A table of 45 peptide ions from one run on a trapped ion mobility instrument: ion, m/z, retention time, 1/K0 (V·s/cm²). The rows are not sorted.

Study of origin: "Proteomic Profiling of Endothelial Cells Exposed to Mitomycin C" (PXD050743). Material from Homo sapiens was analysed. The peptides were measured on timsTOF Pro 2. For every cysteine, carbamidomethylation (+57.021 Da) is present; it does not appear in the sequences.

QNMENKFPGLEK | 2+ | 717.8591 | 20.0 min | 0.997
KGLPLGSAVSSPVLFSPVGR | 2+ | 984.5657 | 50.4 min | 1.188
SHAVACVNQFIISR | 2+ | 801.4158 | 30.0 min | 1.062
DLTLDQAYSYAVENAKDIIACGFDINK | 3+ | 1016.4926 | 62.8 min | 1.067
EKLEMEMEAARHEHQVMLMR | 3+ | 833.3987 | 26.8 min | 1.047
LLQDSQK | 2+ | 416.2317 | 33.1 min | 0.756
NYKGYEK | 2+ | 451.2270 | 5.6 min | 0.818
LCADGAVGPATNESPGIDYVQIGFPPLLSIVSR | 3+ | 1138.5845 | 63.2 min | 1.115
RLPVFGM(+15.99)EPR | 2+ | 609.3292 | 22.6 min | 0.962
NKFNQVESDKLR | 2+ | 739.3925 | 10.6 min | 0.995
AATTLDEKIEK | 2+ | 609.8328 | 11.7 min | 0.982
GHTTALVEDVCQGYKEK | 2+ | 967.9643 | 18.2 min | 1.261
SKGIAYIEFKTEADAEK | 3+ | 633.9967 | 24.7 min | 0.918
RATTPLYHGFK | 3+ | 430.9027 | 13.7 min | 0.771
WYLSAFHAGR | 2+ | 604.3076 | 33.5 min | 0.949
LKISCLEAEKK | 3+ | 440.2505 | 14.0 min | 0.753
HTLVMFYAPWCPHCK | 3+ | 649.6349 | 43.5 min | 0.939
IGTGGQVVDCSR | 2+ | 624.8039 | 11.3 min | 0.921
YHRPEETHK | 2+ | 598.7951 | 2.6 min | 0.891
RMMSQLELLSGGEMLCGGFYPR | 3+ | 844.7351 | 55.7 min | 1.111
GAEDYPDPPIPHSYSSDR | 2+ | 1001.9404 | 24.7 min | 1.148
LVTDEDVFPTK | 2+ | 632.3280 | 29.2 min | 0.930
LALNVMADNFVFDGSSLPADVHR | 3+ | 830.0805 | 57.2 min | 1.058
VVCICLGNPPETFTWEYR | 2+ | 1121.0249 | 54.7 min | 1.245
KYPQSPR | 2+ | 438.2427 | 6.2 min | 0.827
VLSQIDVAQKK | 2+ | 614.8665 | 9.4 min | 0.941
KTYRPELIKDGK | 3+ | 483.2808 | 9.8 min | 0.797
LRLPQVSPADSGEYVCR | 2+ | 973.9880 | 31.9 min | 1.169
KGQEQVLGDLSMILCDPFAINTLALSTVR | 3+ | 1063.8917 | 63.5 min | 1.133
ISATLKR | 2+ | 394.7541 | 8.4 min | 0.763
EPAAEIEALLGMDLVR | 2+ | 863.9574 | 61.7 min | 1.193
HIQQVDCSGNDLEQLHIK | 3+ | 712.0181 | 24.4 min | 0.954
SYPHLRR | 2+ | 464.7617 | 7.4 min | 0.821
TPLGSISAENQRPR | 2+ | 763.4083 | 15.1 min | 1.071
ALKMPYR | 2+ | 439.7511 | 14.4 min | 0.824
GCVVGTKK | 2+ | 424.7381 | 5.5 min | 0.761
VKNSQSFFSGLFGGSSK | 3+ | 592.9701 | 45.0 min | 0.812
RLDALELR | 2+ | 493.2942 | 22.1 min | 0.875
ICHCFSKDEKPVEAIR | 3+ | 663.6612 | 13.7 min | 0.947
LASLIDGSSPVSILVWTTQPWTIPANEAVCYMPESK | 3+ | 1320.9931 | 63.7 min | 1.206
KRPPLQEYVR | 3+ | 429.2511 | 12.0 min | 0.734
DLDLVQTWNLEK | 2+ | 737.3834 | 50.7 min | 1.024
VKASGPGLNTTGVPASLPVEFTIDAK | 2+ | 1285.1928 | 51.6 min | 1.361
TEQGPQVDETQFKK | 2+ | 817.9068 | 12.7 min | 1.053
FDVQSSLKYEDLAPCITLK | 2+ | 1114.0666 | 50.9 min | 1.296